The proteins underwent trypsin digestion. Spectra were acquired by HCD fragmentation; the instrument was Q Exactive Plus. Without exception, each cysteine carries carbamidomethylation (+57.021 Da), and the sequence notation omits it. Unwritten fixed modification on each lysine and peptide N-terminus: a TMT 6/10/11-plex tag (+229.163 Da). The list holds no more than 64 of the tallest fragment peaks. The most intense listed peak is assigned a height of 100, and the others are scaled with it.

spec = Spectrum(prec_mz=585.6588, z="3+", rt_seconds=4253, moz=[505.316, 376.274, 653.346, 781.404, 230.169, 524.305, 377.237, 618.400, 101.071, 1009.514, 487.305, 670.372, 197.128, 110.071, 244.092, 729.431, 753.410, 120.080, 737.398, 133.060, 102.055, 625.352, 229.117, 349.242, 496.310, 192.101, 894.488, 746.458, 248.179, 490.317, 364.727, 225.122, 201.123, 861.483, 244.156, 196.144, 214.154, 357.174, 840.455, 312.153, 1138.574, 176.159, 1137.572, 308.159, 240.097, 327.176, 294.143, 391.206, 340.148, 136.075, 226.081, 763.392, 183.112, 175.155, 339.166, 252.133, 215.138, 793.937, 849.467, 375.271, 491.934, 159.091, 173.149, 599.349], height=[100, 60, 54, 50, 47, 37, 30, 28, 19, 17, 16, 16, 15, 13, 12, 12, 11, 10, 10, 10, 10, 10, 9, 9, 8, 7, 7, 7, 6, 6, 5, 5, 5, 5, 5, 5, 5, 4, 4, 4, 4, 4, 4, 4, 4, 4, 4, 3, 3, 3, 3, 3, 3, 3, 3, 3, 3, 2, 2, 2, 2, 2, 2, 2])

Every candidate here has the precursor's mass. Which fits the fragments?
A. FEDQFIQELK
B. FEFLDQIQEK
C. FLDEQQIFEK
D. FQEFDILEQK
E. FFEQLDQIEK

FFEQLDQIEK, labeled E.

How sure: 99%
Matched peaks: {"imm Q": 101.071, "imm E": 102.055, "imm F": 120.080, "LD-CO internal": 201.123, "LD internal": 229.117, "whole tag": 230.169, "DQ internal": 244.092, "y2-H2O 2+": 244.156, "a1": 349.242, "QLD internal": 357.174, "y4-H2O 2+": 364.727, "y1": 376.274, "b1": 377.237, "y2-H2O": 487.305, "a2": 496.310, "y2": 505.316, "b2": 524.305, "y3": 618.400, "a3": 625.352, "b3": 653.346, "y4-NH3": 729.431, "y4": 746.458, "a4": 753.410, "b4-H2O": 763.392, "b4": 781.404, "y5": 861.483, "b5": 894.488, "b6": 1009.514, "b7": 1137.572, "b7 iso1": 1138.574}